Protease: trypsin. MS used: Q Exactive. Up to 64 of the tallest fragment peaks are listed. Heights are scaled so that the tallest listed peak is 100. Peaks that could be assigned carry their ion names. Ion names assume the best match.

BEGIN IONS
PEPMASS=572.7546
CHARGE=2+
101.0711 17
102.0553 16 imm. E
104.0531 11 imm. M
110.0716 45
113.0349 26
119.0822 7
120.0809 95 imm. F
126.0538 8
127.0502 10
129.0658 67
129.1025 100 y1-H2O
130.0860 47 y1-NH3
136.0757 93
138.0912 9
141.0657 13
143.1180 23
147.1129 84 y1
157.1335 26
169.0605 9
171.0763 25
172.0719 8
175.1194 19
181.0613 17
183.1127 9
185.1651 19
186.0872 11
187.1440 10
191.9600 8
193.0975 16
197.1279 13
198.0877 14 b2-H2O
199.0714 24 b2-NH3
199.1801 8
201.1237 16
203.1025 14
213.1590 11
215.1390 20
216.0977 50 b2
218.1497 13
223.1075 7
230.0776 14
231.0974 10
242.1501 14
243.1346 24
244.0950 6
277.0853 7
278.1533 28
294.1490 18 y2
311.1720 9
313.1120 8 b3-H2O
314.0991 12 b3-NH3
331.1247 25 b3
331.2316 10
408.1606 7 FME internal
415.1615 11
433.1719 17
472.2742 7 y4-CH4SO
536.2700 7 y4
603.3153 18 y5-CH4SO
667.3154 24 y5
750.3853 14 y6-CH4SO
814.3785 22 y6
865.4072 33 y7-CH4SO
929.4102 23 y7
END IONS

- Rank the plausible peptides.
  TNDFMEIM[Oxidation]K
Confidence: 95%
Could also be: TNDFM[Oxidation]EIMK, probability 5%

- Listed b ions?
  b2 and b3.

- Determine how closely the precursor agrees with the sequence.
  Calc. m/z 572.7543, error +0.5 ppm.

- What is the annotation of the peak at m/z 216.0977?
  mz=216.0977; ion=b2; description=the first 2 residues (TN), charge 1+

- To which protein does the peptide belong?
  Putative NAD(P)H nitroreductase YdgI (ydgI, P96707), residues 4 to 12.